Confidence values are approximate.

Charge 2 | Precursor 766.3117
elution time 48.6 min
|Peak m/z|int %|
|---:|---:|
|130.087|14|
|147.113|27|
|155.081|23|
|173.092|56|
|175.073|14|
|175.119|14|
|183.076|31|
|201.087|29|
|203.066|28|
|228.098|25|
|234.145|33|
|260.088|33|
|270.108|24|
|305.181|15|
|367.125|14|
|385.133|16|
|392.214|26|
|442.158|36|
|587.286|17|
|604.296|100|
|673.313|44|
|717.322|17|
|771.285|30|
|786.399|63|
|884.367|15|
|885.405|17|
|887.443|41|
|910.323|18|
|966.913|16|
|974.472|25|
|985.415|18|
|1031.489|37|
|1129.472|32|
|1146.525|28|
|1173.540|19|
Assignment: EASDGSTLS[Phospho]PDSASK
Chance of being right: 0.99
PTMs: phosphorylation on S9
Elemental formula: C57H95N16O31P
Calculated mass: 1530.6087 Da
Explained intensity: 86%
Backbone bonds with an ion: 10 of 14
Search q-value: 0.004
Observed mass: 1530.609 Da
Order not shown by the fragments: E1-A2, S3-D4, G5-S6, P10-D11
Annotation:
130.087 → y1-NH3
147.113 → y1
173.092 → a2
175.073 → int. SD-CO
183.076 → b2-H2O
201.087 → b2
203.066 → int. SD
234.145 → y2
260.088 → int. SDG
270.108 → b3-H2O
305.181 → y3
385.133 → b4-H2O
392.214 → y4
442.158 → b5-H2O
604.296 → y6
673.313 → y7-H3PO4
717.322 → precursor-H3PO4 2+
771.285 → y7
786.399 → y8-H3PO4
884.367 → y8
887.443 → y9-H3PO4
910.323 → b9-H2O
974.472 → y10-H3PO4
985.415 → y9
1031.489 → y11-H3PO4
1129.472 → y11
1146.525 → y12-H3PO4

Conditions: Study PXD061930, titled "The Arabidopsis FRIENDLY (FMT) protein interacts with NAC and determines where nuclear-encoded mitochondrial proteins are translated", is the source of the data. Origin (species): Arabidopsis thaliana. Seedlings grown 8 days in liquid medium, labelled 6 h with 100 µM biotin (optionally 1 h cycloheximide pre-treatment); streptavidin purification of biotinylated proteins, on-bead trypsin digestion; EASY-nLC 1000 with Q Exactive Plus. Experimental condition: material: seedlings; time: 8 days growth, 6 h biotin labelling; medium: liquid medium; extract: streptavidin-purified biotinylated proteins, on-bead trypsin digest. Protein cleavage by trypsin. The mass spectrometer was Q Exactive Plus.